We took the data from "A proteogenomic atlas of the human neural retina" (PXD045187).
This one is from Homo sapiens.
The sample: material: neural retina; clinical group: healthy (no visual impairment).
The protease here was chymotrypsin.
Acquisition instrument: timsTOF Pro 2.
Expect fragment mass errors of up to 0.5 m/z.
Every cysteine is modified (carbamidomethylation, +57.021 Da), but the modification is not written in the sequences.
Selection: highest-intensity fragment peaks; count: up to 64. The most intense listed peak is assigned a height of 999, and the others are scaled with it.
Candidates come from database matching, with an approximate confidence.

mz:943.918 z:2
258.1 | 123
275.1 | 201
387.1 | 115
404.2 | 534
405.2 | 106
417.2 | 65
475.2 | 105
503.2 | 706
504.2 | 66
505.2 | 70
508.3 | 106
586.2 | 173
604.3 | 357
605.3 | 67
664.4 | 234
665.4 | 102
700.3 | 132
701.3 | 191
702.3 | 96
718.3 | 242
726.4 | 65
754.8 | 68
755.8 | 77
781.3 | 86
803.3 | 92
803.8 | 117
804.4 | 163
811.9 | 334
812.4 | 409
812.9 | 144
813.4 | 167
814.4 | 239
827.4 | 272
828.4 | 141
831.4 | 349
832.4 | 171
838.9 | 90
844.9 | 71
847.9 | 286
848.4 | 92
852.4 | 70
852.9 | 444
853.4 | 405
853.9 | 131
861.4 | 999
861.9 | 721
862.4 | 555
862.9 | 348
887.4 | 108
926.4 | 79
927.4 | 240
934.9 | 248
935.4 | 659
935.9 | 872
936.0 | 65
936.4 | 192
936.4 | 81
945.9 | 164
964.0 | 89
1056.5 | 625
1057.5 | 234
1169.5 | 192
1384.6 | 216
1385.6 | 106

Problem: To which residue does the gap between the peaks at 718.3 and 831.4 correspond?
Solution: The interval measures 113.1 and matches leucine or isoleucine (L/I), residue mass 113.1.

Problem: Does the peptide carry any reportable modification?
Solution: No modification to report.

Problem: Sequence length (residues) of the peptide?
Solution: 15 residues long.

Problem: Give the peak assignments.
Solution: 508.3 = y4, 664.4 = y5 +R, 827.4 = y6 +Y, 1056.5 = y8 +ND, 1169.5 = y9 +L, 1384.6 = y11 +TN, 275.1 = b2 +NC, 404.2 = b3 +E, 503.2 = b4 +V, 604.3 = b5 +T, 718.3 = b6 +N, 831.4 = b7 +L, 754.8 = b12++, 811.9 = b13++ +N, 861.4 = b14++ +V, 258.1 = b2-NH3, 387.1 = b3-NH3, 586.2 = b5-H2O, 700.3 = b6-H2O, 701.3 = b6-NH3, 814.4 = b7-NH3, 927.4 = b8-H2O, 852.4 = b14-H2O++, 475.2 = a4, 935.4 = p-H2O++, 405.2 = b3 iso1, 504.2 = b4 iso1, 605.3 = b5 iso1, 665.4 = y5 iso1, 702.3 = b6-NH3 iso1, 828.4 = y6 iso1, 832.4 = b7 iso1, 1057.5 = y8 iso1, 1385.6 = y11 iso1

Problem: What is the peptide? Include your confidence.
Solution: NCEVTNLNDYRENVF
Probability: 0.99

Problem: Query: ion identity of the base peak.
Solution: The signal at m/z 861.4 corresponds to b14++, namely the first 14 residues (NCEVTNLNDYRENV), charge 2+.

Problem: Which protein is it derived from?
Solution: Acidic leucine-rich nuclear phosphoprotein 32 family member A (ANP32A, P39687), residues 122 to 136.

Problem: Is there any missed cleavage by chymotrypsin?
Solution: 2 altogether: after L7 and Y10.